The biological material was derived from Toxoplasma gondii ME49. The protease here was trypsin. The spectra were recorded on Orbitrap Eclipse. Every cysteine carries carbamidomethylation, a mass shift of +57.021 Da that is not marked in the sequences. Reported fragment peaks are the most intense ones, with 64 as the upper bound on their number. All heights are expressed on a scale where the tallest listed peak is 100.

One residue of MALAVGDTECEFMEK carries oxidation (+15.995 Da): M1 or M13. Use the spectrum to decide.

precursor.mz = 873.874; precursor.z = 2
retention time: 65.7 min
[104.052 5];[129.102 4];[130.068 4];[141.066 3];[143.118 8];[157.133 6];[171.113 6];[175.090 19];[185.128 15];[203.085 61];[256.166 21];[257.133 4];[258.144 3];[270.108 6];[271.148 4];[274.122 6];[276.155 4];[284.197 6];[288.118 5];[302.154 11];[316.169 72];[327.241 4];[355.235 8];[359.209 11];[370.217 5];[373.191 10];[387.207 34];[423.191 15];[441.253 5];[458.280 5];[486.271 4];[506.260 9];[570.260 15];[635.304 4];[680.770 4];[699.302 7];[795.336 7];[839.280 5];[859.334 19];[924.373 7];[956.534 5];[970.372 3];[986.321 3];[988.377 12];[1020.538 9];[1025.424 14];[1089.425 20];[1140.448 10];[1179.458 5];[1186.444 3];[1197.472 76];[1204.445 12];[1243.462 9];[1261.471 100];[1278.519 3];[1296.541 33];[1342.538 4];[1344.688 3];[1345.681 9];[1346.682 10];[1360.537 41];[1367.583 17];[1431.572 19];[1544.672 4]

site: M13 | peptide: MALAVGDTECEFM[+15.9949]EK. Evidence: b2 at 203.085, b3 at 316.169 and y10 at 1261.471. Fits M13. Does not fit M1.

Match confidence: very strong, 99%
Annotation: 1261.47 -> y10 | 1197.47 -> y10-CH4SO | 316.17 -> b3 | 203.09 -> b2 | 1360.54 -> y11 | 387.21 -> b4 | 1296.54 -> y11-CH4SO | 256.17 -> ALA internal | 1089.43 -> y8 | 1431.57 -> y12 | 175.09 -> a2 | 859.33 -> y6 | 1367.58 -> y12-CH4SO | 423.19 -> y3 | 570.26 -> y4 | 185.13 -> AL internal | 1025.42 -> y8-CH4SO | 988.38 -> y7 | 1204.45 -> y9 | 359.21 -> a4 | 1140.45 -> y9-CH4SO | 506.26 -> y4-CH4SO | 1243.46 -> y10-H2O | 143.12 -> AV-CO internal | 355.24 -> ALAV internal | 795.34 -> y6-CH4SO | 699.30 -> y5 | 924.37 -> y7-CH4SO | 157.13 -> AL-CO internal | 171.11 -> AV internal | 284.20 -> LAV internal | 458.28 -> a5 | 104.05 -> imm(M) | 276.16 -> y2 | 1544.67 -> y13 | 635.30 -> y5-CH4SO | 486.27 -> b5 | 129.10 -> y1-H2O | 680.77 -> y11 2+ | 1342.54 -> y11-H2O | 1186.44 -> y9-H2O | 258.14 -> y2-H2O | 970.37 -> y7-H2O